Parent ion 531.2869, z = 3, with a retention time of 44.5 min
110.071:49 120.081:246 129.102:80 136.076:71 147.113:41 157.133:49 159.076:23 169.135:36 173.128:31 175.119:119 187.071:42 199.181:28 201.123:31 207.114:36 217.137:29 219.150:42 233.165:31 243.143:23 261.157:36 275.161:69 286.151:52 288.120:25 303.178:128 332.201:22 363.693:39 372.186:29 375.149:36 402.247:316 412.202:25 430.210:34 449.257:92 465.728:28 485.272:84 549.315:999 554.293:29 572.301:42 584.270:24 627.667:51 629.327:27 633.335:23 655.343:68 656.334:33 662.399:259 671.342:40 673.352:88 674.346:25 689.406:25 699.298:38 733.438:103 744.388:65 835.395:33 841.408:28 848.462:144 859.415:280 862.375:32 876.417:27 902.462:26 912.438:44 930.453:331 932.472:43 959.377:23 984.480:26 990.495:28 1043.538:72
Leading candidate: KNEISTADAIFVQR [99%]
Chemical formula: C69H114N20O23
Monoisotopic mass: 1590.8366 Da
Share of listed intensity explained: 78%
Organism: Mus musculus
Observed mass: 1590.839 Da
Specificity: one end was not made by the enzyme
Order taken from the database: K1-N2
Explained peaks: 549.315 -> y4, 930.453 -> b9, 402.247 -> y3, 859.415 -> b8, 662.399 -> y5, 120.081 -> imm. F, 848.462 -> y7, 303.178 -> y2, 175.119 -> y1, 733.438 -> y6, 673.352 -> b6, 485.272 -> b4, 1043.538 -> b10, 275.161 -> y4++, 655.343 -> b6-H2O, 744.388 -> b7, 286.151 -> y2-NH3, 912.438 -> b9-H2O, 187.071 -> internal AD, 572.301 -> b5, 363.693 -> b7-H2O++, 261.157 -> internal IF, 375.149 -> internal STAD, 430.210 -> b8++, 233.165 -> internal IF-CO, 173.128 -> internal IS-CO, 201.123 -> internal IS, 554.293 -> y10++, 372.186 -> b3, 465.728 -> b9++, 841.408 -> b8-H2O, 902.462 -> a9, 288.120 -> internal TAD, 243.143 -> b2, 159.076 -> internal AD-CO

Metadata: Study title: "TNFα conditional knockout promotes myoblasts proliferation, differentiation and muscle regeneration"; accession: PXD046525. Sample organism: Mus musculus. Conditions of this sample: material: primary myoblasts; genotype: floxed control (Tnf flox); time: 2 days differentiation; extract: cytoplasmic protein fraction. Digestion protease: trypsin. The spectra come from Orbitrap Exploris 480, and fragmentation was by HCD.